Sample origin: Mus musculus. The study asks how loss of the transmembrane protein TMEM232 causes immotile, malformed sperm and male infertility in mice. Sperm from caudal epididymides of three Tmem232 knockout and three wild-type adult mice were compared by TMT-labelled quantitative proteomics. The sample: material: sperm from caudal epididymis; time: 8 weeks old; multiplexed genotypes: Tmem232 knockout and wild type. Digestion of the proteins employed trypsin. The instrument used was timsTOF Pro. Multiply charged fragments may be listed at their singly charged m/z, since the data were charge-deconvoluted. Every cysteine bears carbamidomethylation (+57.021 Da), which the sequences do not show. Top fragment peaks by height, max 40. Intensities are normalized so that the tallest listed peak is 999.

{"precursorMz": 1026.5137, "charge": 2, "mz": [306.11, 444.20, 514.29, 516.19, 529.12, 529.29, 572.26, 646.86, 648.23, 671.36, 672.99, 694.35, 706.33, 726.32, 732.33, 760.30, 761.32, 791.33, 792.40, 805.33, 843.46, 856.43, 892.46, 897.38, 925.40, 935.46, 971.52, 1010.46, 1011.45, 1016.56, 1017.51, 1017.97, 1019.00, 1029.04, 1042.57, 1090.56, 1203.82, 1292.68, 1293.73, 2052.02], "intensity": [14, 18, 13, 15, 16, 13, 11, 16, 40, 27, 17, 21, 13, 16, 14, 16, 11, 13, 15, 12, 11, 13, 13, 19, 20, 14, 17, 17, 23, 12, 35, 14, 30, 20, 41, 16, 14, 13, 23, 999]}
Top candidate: EMEQELHLAQAEIQNLR (prob. 90%)
Mods: none; Molecular formula: C86H142N26O30S; Precursor error: +1.1 ppm; Share of listed intensity explained: 69%; Protein: Coiled-coil domain-containing protein 136 (Ccdc136, Q3TVA9); Protein's organism: Mus musculus; Precursor neutral mass: 2051.013 Da; Stretches of unproven order: E1-L6, A11-R17
Matched peaks: 646.86 y11(2+), 843.46 y7, 897.38 b7, 971.52 y8, 1010.46 b8, 1017.51 precursor-H2O(2+), 1042.57 y9, 1292.68 y11, 2052.02 precursor